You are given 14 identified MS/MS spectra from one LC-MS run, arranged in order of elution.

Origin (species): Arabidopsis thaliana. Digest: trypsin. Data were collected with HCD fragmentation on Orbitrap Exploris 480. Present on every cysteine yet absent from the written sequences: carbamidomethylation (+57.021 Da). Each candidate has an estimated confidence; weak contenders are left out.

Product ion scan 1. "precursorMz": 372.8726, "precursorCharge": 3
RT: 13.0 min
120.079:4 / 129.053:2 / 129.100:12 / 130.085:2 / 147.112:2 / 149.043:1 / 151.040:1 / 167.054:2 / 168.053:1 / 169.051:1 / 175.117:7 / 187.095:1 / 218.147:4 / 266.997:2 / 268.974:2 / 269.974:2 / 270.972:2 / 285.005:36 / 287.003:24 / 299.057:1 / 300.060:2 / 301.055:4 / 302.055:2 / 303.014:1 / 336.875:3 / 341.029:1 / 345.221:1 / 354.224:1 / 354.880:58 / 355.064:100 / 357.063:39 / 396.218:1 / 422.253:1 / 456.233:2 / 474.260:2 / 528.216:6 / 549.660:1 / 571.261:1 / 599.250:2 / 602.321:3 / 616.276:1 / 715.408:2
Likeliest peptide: TGDKLQEAVR
Confidence: strong
Alternatives: n/a
Annotation:
ion	m/z
y1	175.117
y3	345.221
y7++	422.253
y4	474.260
y5	602.321
y6	715.408

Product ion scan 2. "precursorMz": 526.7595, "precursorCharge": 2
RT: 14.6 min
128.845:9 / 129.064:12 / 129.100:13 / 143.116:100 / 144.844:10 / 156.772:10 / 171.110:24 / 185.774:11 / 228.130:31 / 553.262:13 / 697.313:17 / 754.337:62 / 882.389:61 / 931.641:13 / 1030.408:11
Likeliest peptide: GIGAGGSSYGAR
Confidence: strong
Alternatives: n/a
Annotation:
ion	m/z
a2	143.116
b2	171.110
b3	228.130
y7	697.313
y8	754.337

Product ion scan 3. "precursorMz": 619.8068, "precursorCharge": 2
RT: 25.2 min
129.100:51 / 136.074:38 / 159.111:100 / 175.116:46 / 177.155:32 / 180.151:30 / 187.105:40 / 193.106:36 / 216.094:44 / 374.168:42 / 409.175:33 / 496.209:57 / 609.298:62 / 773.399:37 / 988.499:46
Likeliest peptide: SVSQEVISSM[Oxidation]R
Confidence: strong
Alternatives: n/a
Annotation:
ion	m/z
a2	159.111
y1	175.116
b2	187.105
y4	496.209
y5	609.298
y9-CH4SO	988.499

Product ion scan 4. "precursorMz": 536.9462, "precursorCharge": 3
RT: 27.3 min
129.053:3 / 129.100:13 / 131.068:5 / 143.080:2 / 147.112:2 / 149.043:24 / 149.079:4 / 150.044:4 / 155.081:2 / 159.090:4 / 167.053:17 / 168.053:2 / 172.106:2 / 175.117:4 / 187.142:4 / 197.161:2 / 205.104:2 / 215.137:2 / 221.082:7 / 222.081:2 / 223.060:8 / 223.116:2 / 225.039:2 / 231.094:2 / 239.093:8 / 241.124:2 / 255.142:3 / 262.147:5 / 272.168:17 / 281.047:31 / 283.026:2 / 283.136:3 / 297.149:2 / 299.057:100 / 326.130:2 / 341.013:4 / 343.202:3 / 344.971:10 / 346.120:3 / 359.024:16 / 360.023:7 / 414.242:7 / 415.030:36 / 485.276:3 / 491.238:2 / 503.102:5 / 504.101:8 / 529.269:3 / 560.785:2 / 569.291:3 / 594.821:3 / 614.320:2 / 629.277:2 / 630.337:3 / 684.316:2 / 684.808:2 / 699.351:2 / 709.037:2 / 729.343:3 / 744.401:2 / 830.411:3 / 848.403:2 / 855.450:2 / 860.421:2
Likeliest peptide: KIMTSTVDIKDDSR
Confidence: strong
Alternatives: n/a
Annotation:
ion	m/z
y1	175.117
y2	262.147
y12++	684.316
b7-NH3	744.401
y7-H2O	830.411
y7	848.403

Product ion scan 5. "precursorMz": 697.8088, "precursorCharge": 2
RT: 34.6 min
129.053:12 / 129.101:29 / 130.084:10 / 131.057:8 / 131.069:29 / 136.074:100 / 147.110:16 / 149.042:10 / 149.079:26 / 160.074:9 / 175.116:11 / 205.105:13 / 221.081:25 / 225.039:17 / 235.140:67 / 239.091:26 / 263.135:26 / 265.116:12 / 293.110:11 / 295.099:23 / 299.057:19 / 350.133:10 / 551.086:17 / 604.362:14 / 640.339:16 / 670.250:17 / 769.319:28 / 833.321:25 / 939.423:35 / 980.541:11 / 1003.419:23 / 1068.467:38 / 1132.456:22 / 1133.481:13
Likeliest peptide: VYEGLYCM[Oxidation]STR
Confidence: strong
Alternatives: n/a
Annotation:
ion	m/z
imm. Y	136.074
y1	175.116
a2	235.140
b2	263.135
y5	670.250
y6-CH4SO	769.319
y6	833.321
y8-CH4SO	939.423
y8	1003.419
y9-CH4SO	1068.467
y9	1132.456

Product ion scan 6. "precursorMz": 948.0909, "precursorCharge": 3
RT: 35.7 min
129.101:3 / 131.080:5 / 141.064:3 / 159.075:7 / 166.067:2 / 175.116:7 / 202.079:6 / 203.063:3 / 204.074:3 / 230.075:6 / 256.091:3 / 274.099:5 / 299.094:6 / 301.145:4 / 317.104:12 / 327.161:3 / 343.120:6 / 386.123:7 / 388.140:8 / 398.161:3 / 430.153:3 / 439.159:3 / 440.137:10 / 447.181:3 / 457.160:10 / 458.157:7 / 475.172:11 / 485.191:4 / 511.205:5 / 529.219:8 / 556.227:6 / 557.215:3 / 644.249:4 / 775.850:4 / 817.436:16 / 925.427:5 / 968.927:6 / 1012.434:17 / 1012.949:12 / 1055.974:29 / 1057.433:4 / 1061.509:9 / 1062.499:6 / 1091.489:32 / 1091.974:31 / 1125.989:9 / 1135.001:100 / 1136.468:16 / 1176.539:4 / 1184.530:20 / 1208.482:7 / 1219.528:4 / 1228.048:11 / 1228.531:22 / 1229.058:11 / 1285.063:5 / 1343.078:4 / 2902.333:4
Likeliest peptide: ASDNSVSASSSTAERESDEDSSNALAVR
Confidence: strong
Alternatives: n/a
Annotation:
ion	m/z
a2	131.080
b2-H2O	141.064
b2	159.075
y1	175.116
internal NS	202.079
internal SD	203.063
internal DN	230.075
b3-H2O	256.091
b3	274.099
internal SDN-H2O	299.094
internal NSV	301.145
internal SDN	317.104
b4	388.140
a5	447.181
b5-H2O	457.160
b5	475.172
b6-H2O	556.227
b6-NH3	557.215
b7-NH3	644.249
y8	817.436
y17++	925.427
y18++	968.927
y19++	1012.434
y20++	1055.974
y10	1061.509
y21++	1091.489
y22-H2O++	1125.989
y22++	1135.001
y11	1176.539
y23++	1184.530
y24-NH3++	1219.528
y24++	1228.048
y25++	1285.063

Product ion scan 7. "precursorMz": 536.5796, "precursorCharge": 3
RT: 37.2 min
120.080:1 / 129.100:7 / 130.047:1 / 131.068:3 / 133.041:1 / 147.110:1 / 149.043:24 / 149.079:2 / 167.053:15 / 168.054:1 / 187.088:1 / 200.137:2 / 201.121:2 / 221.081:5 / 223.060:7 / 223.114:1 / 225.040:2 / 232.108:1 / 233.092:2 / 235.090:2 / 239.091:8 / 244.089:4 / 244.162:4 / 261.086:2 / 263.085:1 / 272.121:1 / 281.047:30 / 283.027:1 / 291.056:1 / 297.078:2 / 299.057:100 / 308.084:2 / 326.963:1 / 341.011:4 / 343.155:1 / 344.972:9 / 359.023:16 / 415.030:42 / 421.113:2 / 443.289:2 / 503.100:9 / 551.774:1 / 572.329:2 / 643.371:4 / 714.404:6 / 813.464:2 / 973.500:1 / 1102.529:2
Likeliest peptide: GGEMMECVAAEAKPK
Confidence: strong
Alternatives: n/a
Annotation:
ion	m/z
y1-H2O	129.100
imm. C(cam)	133.041
y1	147.110
b3	244.089
y2	244.162
y4	443.289
y10++	551.774
y5	572.329
y6	643.371
y7	714.404
y8	813.464
y9	973.500
y10	1102.529

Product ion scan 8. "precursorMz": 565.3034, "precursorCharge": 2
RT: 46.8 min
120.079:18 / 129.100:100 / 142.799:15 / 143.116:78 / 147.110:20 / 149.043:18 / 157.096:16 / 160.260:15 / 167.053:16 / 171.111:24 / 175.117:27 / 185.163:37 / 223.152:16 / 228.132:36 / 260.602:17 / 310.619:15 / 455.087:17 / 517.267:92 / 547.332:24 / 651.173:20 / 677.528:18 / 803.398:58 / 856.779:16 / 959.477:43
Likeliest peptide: GLGVNTAPWSK
Confidence: very strong
Alternatives: n/a
Annotation:
ion	m/z
y1-H2O	129.100
a2	143.116
y1	147.110
internal GV	157.096
b2	171.111
b3	228.132
y4	517.267
y7	803.398
y9	959.477

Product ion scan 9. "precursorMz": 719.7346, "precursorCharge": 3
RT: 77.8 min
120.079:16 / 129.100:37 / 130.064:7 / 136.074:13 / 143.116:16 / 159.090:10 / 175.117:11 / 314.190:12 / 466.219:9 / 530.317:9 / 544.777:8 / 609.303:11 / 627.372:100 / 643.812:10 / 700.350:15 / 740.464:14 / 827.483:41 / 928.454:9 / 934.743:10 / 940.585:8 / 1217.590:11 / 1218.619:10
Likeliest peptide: GVIKREEFEEISIPILER
Confidence: strong
Alternatives: n/a
Annotation:
ion	m/z
imm. F	120.079
a2	129.100
y1	175.117
y5++	314.190
y4	530.317
b9++	544.777
b10++	609.303
y5	627.372
b12-H2O++	700.350
y6	740.464
y7	827.483
y8	940.585
b10	1217.590

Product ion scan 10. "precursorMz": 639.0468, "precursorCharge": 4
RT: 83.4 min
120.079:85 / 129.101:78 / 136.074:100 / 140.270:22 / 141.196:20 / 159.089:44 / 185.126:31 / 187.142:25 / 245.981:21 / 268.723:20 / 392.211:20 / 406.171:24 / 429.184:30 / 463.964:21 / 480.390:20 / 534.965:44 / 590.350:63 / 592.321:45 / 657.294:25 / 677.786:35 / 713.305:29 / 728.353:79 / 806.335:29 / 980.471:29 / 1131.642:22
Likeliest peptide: SGFHIDPYHGDQAADTLADFFTK
Confidence: strong
Alternatives: n/a
Annotation:
ion	m/z
imm. F	120.079
y1-H2O	129.101
imm. Y	136.074
internal LA	185.126
b4	429.184
b6	657.294
b12++	677.786
b13++	713.305
y6	728.353
b15++	806.335

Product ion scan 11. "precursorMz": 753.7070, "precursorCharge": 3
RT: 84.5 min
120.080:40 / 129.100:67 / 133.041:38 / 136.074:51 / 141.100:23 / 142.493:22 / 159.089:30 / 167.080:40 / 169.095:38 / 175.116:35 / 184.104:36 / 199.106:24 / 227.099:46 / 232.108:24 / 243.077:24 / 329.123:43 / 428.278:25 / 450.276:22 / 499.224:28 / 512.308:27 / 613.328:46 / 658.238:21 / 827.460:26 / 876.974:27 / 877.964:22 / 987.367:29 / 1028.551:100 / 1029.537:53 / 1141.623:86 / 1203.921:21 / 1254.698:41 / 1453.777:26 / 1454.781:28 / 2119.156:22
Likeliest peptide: QMSCPAMAQLLSNTLYFKR
Confidence: strong
Alternatives: n/a
Annotation:
ion	m/z
imm. F	120.080
imm. C(cam)	133.041
imm. Y	136.074
internal PA-CO	141.100
internal PA	169.095
y1	175.116
a2	232.108
b2-NH3	243.077
b3-H2O	329.123
y3	450.276
internal PAMAQ	499.224
y4	613.328
b6-NH3	658.238
y6	827.460
y15++	876.974
b9-H2O	987.367
y8	1028.551
y9	1141.623
y10	1254.698
y12	1453.777
y12 isotope	1454.781

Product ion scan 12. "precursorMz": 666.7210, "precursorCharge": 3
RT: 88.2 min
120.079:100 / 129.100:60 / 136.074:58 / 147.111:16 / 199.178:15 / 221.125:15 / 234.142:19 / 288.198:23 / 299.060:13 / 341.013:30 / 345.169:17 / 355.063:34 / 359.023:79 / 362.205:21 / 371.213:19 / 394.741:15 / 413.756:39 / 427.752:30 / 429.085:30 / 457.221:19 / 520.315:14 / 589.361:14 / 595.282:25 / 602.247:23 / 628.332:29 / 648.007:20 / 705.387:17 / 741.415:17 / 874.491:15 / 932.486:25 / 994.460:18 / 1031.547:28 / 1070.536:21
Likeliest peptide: RLDDKLLLVDIDLLESK
Confidence: very strong
Alternatives: n/a
Annotation:
ion	m/z
y1-H2O	129.100
y1	147.111
y2	234.142
y3-H2O	345.169
b6-H2O++	362.205
b6++	371.213
b7++	427.752
internal DIDL	457.221
b5	628.332
b6	741.415
b15-NH3++	874.491
y8	932.486
y9	1031.547

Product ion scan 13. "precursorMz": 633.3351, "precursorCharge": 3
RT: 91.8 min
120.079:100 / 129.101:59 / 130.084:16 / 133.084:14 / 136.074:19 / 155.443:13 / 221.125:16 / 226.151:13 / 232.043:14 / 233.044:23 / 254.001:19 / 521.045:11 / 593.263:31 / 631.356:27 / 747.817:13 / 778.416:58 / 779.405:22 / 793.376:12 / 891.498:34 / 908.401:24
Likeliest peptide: RVDLFFLVDSIAQCSK
Confidence: strong
Alternatives: n/a
Annotation:
ion	m/z
b2-NH3++	120.079
y1-H2O	129.101
y1-NH3	130.084
y5	593.263
b5	631.356
b6	778.416
y7	793.376
b7	891.498
y8	908.401

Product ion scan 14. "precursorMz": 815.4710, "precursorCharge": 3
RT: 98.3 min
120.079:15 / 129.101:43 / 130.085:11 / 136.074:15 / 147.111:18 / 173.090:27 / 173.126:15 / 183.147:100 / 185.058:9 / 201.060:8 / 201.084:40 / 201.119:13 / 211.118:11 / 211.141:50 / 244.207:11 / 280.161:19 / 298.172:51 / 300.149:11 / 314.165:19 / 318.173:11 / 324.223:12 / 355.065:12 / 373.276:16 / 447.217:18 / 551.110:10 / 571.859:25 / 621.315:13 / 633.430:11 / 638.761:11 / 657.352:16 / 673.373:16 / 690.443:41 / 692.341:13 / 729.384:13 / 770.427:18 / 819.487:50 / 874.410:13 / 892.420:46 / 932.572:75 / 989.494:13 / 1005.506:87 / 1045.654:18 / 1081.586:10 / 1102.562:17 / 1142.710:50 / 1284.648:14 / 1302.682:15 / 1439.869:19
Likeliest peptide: AELATDKYIPLSPILEGFIILK
Confidence: very strong
Alternatives: n/a
Annotation:
ion	m/z
imm. F	120.079
y1-H2O	129.101
y1-NH3	130.085
imm. Y	136.074
y1	147.111
a2	173.090
internal LS-CO	173.126
internal IP-CO	183.147
b2	201.084
internal LS	201.119
internal IP	211.141
internal PLS-H2O	280.161
internal PLS	298.172
internal LEG	300.149
b3	314.165
internal IPL	324.223
y3	373.276
internal LEGF	447.217
y10++	571.859
y5	633.430
internal PILEGF	657.352
y6	690.443
y7	819.487
b8-H2O	874.410
b8	892.420
y8	932.572
b9	1005.506
y9	1045.654
b10	1102.562
y10	1142.710
b12-H2O	1284.648
b12	1302.682
y13	1439.869